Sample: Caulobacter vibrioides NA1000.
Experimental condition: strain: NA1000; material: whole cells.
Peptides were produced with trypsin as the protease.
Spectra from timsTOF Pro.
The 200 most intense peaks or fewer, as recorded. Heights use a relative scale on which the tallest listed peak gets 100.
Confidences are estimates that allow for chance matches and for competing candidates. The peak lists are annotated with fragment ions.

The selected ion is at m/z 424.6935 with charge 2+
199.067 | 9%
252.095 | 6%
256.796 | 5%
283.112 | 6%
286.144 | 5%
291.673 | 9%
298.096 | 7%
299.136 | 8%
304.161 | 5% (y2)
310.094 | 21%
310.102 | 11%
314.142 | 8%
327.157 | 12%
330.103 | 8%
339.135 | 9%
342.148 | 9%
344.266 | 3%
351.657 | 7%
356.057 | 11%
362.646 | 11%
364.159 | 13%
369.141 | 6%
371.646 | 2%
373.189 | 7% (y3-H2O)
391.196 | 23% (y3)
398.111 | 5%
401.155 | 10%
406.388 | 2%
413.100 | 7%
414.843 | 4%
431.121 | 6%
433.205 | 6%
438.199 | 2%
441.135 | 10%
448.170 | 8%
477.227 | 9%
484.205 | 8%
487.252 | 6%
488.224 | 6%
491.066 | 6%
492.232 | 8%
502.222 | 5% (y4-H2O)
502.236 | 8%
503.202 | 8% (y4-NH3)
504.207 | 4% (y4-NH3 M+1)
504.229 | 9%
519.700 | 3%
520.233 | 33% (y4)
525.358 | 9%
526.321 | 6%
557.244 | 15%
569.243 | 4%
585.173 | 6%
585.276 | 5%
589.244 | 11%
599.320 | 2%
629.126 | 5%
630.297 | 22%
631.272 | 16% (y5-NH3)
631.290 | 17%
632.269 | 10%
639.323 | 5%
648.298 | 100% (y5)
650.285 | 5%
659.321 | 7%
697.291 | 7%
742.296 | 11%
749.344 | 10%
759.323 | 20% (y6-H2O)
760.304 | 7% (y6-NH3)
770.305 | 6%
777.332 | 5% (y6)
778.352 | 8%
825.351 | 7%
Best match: AEQESER - 0.99
Modifications: none; Molecular formula: C32H53N11O16; Calculated monoisotopic mass: 847.3672 Da; Precursor error: +6.2 ppm; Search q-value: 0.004; Stretches of unproven order: E6-R7